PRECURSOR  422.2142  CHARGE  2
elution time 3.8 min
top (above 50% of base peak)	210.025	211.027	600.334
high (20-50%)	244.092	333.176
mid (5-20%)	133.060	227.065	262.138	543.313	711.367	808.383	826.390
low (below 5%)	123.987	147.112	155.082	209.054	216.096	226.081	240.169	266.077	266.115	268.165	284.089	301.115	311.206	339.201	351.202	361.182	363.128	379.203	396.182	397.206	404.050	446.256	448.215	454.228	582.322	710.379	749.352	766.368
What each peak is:
mz,ion
147.112,y1 +K
262.138,y2 +D
333.176,y3 +A
446.256,y4 +I
543.313,y5 +P
600.334,y6 +G
244.092,b2 +DQ
301.115,b3 +G
582.322,y6-H2O
710.379,y7-H2O
711.367,y7-NH3
226.081,b2-H2O
227.065,b2-NH3
284.089,b3-NH3
216.096,a2
155.082,internal GP
268.165,internal GPI
339.201,internal GPIA
397.206,internal PIAD
Putative peptide: DQGPIADK
Reliability: 0.99
Formula: C35H58N10O14
Mass error: +0.5 ppm
Intensity explained: 50%
Protein match: Iron uptake system component EfeM (efeM, Q4ZR20)
Species: Pseudomonas syringae
Stretches of unproven order: D1-Q2

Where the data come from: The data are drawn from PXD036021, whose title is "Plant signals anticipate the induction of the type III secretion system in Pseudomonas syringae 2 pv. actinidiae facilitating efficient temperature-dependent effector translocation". Sampled organism(s): Pseudomonas syringae. Enzyme used for proteolysis: trypsin. Which instrument? TripleTOF 5600.